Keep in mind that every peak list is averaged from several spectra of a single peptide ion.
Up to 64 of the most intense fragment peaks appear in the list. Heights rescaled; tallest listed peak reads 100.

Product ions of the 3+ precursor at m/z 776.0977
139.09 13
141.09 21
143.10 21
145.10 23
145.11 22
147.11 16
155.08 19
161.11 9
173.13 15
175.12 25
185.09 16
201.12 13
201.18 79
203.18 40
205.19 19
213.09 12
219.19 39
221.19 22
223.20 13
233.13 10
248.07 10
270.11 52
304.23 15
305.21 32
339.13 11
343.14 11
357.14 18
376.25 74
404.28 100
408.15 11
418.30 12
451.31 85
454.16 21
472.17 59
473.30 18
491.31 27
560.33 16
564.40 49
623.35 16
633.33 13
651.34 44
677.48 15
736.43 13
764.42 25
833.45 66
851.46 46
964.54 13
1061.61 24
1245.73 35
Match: (+304.21)-VSC(+57.02)LSIVDPGDSDIIK(+304.21), near certain
Formula: C87[13C]14H172N24[15N]2O33S
Monoisotopic mass: 2325.2711 Da
Peak annotations: 270.11 int(DPG) | 305.21 intact tag | 357.14 int(PGDS) | 404.28 b1 | 451.31 y1 | 472.17 int(PGDSD) | 473.30 b2-H2O | 491.31 b2 | 564.40 y2 | 623.35 a3 | 633.33 b3-H2O | 651.34 b3 | 677.48 y3 | 736.43 a4 | 764.42 b4 | 833.45 b5-H2O | 851.46 b5 | 964.54 b6

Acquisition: The sample derives from Arabidopsis thaliana. Peptides were fragmented with HCD.